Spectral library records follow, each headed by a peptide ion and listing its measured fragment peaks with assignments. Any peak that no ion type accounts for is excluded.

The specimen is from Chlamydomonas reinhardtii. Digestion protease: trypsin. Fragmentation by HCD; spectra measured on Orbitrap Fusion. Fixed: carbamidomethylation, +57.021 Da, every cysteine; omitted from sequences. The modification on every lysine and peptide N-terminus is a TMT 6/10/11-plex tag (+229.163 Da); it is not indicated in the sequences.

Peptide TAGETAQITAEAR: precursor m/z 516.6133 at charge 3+
-----
101.071|0.05 (imm(Q))
102.055|0.03 (imm(E))
145.097|0.06 (internal TA-CO)
158.092|0.04 (y1-NH3)
173.092|0.06 (internal TA)
175.119|0.15 (y1)
200.103|0.08 (internal AQ)
229.130|0.05 (y2-NH3)
230.170|0.09 (cleaved tag)
246.156|0.27 (y2)
274.145|0.03 (y5^2)
331.217|0.03 (b1)
375.198|0.10 (y3)
385.710|0.08 (y7-H2O^2)
402.257|0.09 (b2)
446.236|0.26 (y4)
459.278|0.19 (b3)
530.261|0.04 (y5-NH3)
547.284|1.00 (y5)
560.326|0.08 (a4)
588.320|0.57 (b4)
642.363|0.03 (y6-H2O)
660.368|0.63 (y6)
671.356|0.43 (b5-H2O)
689.368|0.64 (b5)
732.414|0.09 (a6)
742.393|0.08 (b6-H2O)
760.405|0.44 (b6)
770.421|0.05 (y7-H2O)
771.401|0.21 (y7-NH3)
788.427|0.38 (y7)
859.470|0.06 (y8)
860.467|0.12 (a7)
870.448|0.03 (b7-H2O)
888.464|0.51 (b7)
-----
Probability: 0.99

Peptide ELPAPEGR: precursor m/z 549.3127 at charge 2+
-----
112.087|0.12 (imm(R-NH3))
158.092|0.13 (y1-NH3)
175.119|0.65 (y1)
215.115|0.16 (y2-NH3)
230.170|0.90 (cleaved tag)
232.140|0.95 (y2)
331.219|0.22 (a1)
359.213|0.81 (b1)
441.208|0.27 (y4-NH3)
444.303|0.16 (a2)
458.236|0.11 (y4)
472.297|0.95 (b2)
540.305|0.11 (prec-H2O^2)
569.355|0.14 (b3)
612.391|0.13 (a4)
626.325|0.90 (y6)
640.388|1.00 (b4)
739.409|0.60 (y7)
838.489|0.19 (a6)
866.483|0.75 (b6)
-----
Probability: 0.99